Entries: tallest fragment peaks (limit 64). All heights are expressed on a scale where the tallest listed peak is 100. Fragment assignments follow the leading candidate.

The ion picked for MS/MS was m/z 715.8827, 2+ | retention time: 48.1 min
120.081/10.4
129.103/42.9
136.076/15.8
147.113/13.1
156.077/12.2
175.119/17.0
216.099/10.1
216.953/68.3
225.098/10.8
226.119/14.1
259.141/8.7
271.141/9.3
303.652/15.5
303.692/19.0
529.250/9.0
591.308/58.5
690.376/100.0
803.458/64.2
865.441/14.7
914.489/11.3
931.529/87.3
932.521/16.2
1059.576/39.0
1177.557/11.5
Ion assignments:
175.12,y1
591.31,y5
690.38,y6
803.46,y7
931.53,y8
1059.58,y9
271.14,b3
259.14,y2-NH3
914.49,y8-NH3
129.10,a2
216.10,internal-NT
Proposed sequence: VGNTQQIVSEVTR
Match probability: 99%
Alternative assignments: none
Monoisotopic mass: 1429.7525 Da; Mass error: -1.2 ppm; Explained intensity: 66%; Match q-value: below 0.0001; Protein match: Polysaccharide deacetylase (IGS65_004880, A0AAX1K139); Residues: 180-192

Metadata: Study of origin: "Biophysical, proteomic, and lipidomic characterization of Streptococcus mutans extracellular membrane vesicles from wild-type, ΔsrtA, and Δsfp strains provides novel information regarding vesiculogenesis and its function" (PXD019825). Sample source (organism): Streptococcus mutans serotype C. Recorded for this sample: material: cytoplasmic membrane; medium: Terleckyj defined medium; genotype: wild type. Digestion: trypsin. The data come from Q Exactive HF.